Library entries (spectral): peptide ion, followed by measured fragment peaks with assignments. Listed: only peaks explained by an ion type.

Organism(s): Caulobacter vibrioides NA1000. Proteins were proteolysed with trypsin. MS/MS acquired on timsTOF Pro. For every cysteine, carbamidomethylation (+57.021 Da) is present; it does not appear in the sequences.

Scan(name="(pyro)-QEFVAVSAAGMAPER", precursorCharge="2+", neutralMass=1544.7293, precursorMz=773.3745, peaks={
    329.183: (30, "AVSA internal"),
    360.157: (27, "a3"),
    384.186: (145, "y3-NH3"),
    388.150: (475, "b3"),
    401.219: (141, "y3"),
    459.223: (371, "a4"),
    469.213: (54, "b4-H2O"),
    472.250: (282, "y4"),
    487.219: (793, "b4"),
    558.256: (808, "b5"),
    603.292: (79, "y5"),
    657.318: (121, "b6"),
    660.316: (543, "y6"),
    731.351: (540, "y7"),
    744.357: (42, "b7"),
    785.374: (23, "y8-NH3"),
    802.383: (403, "y8"),
    872.393: (31, "y9-NH3"),
    886.421: (23, "b9"),
    889.420: (999, "y9"),
    988.484: (492, "y10"),
    1059.520: (219, "y11")
})
Confidence in the match: secure, 99%

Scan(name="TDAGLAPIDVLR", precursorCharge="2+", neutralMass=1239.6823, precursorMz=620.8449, peaks={
    217.082: (27, "b2"),
    242.149: (29, "AGL internal"),
    270.105: (23, "b3-H2O"),
    288.118: (63, "b3"),
    327.131: (46, "b4-H2O"),
    345.141: (137, "b4"),
    387.273: (54, "y3"),
    397.208: (45, "APID internal"),
    430.232: (147, "a5"),
    440.219: (60, "b5-H2O"),
    458.224: (87, "b5"),
    501.268: (45, "a6"),
    502.296: (63, "y4"),
    511.251: (54, "b6-H2O"),
    529.260: (81, "b6"),
    615.384: (51, "y5"),
    695.405: (41, "y6-NH3"),
    712.436: (999, "y6"),
    783.473: (620, "y7"),
    896.559: (78, "y8"),
    953.586: (136, "y9"),
    1024.612: (114, "y10")
})
Confidence in the match: probable, 90%

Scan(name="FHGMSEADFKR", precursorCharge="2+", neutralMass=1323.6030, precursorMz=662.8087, peaks={
    257.136: (73, "a2"),
    267.120: (28, "b2-H2O"),
    285.133: (334, "b2"),
    342.154: (154, "b3"),
    433.255: (44, "y3-NH3"),
    450.281: (315, "y3"),
    520.748: (28, "y9^2"),
    560.219: (30, "b5"),
    565.302: (65, "y4"),
    636.345: (69, "y5"),
    654.305: (34, "parent-NH3^2"),
    689.273: (24, "b6"),
    765.390: (56, "y6"),
    834.406: (34, "y7-H2O"),
    852.418: (225, "y7"),
    983.463: (167, "y8"),
    1022.474: (31, "y9-H2O"),
    1040.484: (809, "y9"),
    1159.531: (79, "y10-H2O"),
    1177.544: (732, "y10"),
    1324.609: (999, "parent")
})
Confidence in the match: secure, 99%